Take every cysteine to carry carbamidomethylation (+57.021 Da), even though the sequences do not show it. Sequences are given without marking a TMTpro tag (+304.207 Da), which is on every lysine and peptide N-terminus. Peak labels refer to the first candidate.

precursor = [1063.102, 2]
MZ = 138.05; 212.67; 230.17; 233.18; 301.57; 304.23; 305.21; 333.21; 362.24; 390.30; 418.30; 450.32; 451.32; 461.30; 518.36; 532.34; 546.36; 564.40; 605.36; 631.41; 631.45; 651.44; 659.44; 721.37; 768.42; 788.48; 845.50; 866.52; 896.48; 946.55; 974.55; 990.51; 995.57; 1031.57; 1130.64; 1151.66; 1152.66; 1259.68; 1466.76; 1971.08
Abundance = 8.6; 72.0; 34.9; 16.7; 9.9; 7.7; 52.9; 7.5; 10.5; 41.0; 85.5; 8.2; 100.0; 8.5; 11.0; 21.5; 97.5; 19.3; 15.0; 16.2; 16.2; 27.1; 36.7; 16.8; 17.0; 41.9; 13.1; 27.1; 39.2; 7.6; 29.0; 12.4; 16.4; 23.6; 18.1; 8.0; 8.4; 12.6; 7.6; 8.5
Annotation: 451.32 y1; 564.40 y2; 651.44 y3; 866.52 y5; 995.57 y6; 1151.66 y8; 1466.76 y11; 418.30 b1; 546.36 b2; 659.44 b3; 788.48 b4; 845.50 b5; 974.55 b6; 1031.57 b7; 1130.64 b8; 1259.68 b9; 390.30 a1; 518.36 a2; 631.45 a3; 946.55 a6; 305.21 intact tag; 1152.66 y8 13C
Ranked matches:
* LQIEGEGVESQSIK (0.99)
PTMs: only the fixed ones
Matched intensity: 68%
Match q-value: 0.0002
Species: Rattus norvegicus
Neutral mass: 2124.189 Da
Order taken from the database: S10-Q11

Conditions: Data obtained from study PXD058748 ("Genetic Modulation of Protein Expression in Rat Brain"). The sample comes from Rattus norvegicus. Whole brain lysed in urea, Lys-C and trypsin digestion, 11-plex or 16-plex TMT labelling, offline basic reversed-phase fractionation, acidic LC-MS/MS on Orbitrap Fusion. Experimental condition: material: whole brain. Proteins were subjected to digestion with trypsin. The instrument was Orbitrap Fusion, and the fragmentation method was HCD.